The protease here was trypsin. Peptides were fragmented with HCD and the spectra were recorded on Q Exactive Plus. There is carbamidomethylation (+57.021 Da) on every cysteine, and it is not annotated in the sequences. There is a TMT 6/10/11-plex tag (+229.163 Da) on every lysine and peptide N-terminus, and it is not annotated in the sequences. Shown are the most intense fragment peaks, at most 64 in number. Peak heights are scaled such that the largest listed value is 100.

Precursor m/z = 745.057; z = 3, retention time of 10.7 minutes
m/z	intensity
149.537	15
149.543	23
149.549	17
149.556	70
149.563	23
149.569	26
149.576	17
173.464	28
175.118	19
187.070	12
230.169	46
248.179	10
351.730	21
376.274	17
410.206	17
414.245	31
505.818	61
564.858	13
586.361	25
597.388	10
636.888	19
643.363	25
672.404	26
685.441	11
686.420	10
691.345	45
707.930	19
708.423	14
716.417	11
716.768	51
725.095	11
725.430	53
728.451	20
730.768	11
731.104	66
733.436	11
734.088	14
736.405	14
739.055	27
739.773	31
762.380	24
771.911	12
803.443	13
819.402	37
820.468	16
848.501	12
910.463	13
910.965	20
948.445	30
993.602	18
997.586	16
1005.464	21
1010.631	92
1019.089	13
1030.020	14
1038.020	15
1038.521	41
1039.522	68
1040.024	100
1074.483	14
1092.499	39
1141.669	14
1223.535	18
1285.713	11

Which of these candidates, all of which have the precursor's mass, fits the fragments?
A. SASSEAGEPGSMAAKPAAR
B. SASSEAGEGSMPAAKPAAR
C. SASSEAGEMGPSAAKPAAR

B
b and y ions with a match: 12 for A, 17 for B and 12 for C.

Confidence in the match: very high, 99%
Peak assignments: y1 175.118, cleaved tag 230.169, y4 414.245, y8++ 505.818, int PAAK 597.388, y11++ 643.363, b5 691.345, parent-H2O+++ 739.055, b6 762.380, y14++ 771.911, b7 819.402, b15++ 910.463, b15++ isotope 910.965, b8 948.445, y8-NH3 993.602, b9 1005.464, y8 1010.631, b18++ 1030.020, b10-H2O 1074.483, b10 1092.499, y9 1141.669, b11 1223.535, y11 1285.713